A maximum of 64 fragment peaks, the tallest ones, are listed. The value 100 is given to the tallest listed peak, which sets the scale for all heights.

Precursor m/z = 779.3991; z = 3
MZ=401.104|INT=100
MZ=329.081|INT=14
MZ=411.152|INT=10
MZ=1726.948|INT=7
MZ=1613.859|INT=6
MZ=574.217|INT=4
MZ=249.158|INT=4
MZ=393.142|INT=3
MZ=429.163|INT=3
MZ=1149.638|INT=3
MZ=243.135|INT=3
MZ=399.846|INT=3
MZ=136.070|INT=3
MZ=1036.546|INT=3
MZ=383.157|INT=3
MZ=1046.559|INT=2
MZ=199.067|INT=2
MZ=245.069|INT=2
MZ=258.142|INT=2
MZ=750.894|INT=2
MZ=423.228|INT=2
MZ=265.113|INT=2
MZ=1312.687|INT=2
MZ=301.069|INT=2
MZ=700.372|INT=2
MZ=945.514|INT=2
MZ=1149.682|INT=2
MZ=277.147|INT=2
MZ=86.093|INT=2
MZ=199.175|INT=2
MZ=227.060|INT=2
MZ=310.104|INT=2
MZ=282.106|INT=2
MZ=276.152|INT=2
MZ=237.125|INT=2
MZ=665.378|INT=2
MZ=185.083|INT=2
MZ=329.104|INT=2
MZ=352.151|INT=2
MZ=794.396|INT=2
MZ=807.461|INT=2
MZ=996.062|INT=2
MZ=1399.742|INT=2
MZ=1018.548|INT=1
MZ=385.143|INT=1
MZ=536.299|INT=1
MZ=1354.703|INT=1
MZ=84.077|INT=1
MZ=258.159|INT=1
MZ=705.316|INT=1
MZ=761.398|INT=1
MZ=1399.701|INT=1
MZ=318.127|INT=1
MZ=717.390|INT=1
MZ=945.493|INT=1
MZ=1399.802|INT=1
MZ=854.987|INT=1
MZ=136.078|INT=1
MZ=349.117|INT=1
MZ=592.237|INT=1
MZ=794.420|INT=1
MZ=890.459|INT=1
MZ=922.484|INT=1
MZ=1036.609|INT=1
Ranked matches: {"EDTTYIITSYLNKEELFEK": "confident, 99%"}
PTMs: none
Chemical formula: C106H162N22O37
Intensity explained: 25%
Bonds covered: 16 of 18
Measured neutral mass: 2335.175 Da
Stretches of unproven order: E1-D2, E18-K19
Assignments:
MZ=401.104|INT=100 <n/a>
MZ=329.081|INT=14 <n/a>
MZ=411.152|INT=10 <n/a>
MZ=1726.948|INT=7 <y14>
MZ=1613.859|INT=6 <y13>
MZ=574.217|INT=4 <n/a>
MZ=249.158|INT=4 <n/a>
MZ=393.142|INT=3 <n/a>
MZ=429.163|INT=3 <b4-H2O>
MZ=1149.638|INT=3 <y9>
MZ=243.135|INT=3 <n/a>
MZ=399.846|INT=3 <n/a>
MZ=136.070|INT=3 <n/a>
MZ=1036.546|INT=3 <y8>
MZ=383.157|INT=3 <n/a>
MZ=1046.559|INT=2 <y17^2+>
MZ=199.067|INT=2 <n/a>
MZ=245.069|INT=2 <b2>
MZ=258.142|INT=2 <y2-H2O>
MZ=750.894|INT=2 <y12^2+>
MZ=423.228|INT=2 <y3>
MZ=265.113|INT=2 <n/a>
MZ=1312.687|INT=2 <y10>
MZ=301.069|INT=2 <n/a>
MZ=700.372|INT=2 <y11^2+>
MZ=945.514|INT=2 <n/a>
MZ=1149.682|INT=2 <n/a>
MZ=277.147|INT=2 <n/a>
MZ=86.093|INT=2 <n/a>
MZ=199.175|INT=2 <n/a>
MZ=227.060|INT=2 <b2-H2O>
MZ=310.104|INT=2 <n/a>
MZ=282.106|INT=2 <n/a>
MZ=276.152|INT=2 <y2>
MZ=237.125|INT=2 <n/a>
MZ=665.378|INT=2 <y5>
MZ=185.083|INT=2 <n/a>
MZ=329.104|INT=2 <n/a>
MZ=352.151|INT=2 <internal TSY>
MZ=794.396|INT=2 <y6>
MZ=807.461|INT=2 <y13^2+>
MZ=996.062|INT=2 <y16^2+>
MZ=1399.742|INT=2 <n/a>
MZ=1018.548|INT=1 <y8-H2O>
MZ=385.143|INT=1 <n/a>
MZ=536.299|INT=1 <y4>
MZ=1354.703|INT=1 <n/a>
MZ=84.077|INT=1 <n/a>
MZ=258.159|INT=1 <n/a>
MZ=705.316|INT=1 <b6-H2O>
MZ=761.398|INT=1 <n/a>
MZ=1399.701|INT=1 <y11>
MZ=318.127|INT=1 <a3>
MZ=717.390|INT=1 <n/a>
MZ=945.493|INT=1 <y15^2+>
MZ=1399.802|INT=1 <n/a>
MZ=854.987|INT=1 <y14-H2O^2+>
MZ=136.078|INT=1 <immonium Y>
MZ=349.117|INT=1 <n/a>
MZ=592.237|INT=1 <b5-H2O>
MZ=794.420|INT=1 <n/a>
MZ=890.459|INT=1 <n/a>
MZ=922.484|INT=1 <y7>
MZ=1036.609|INT=1 <n/a>

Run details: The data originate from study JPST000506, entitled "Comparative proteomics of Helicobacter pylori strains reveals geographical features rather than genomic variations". Experimental condition: organism: Helicobacter pylori. Proteins were cut into peptides with trypsin.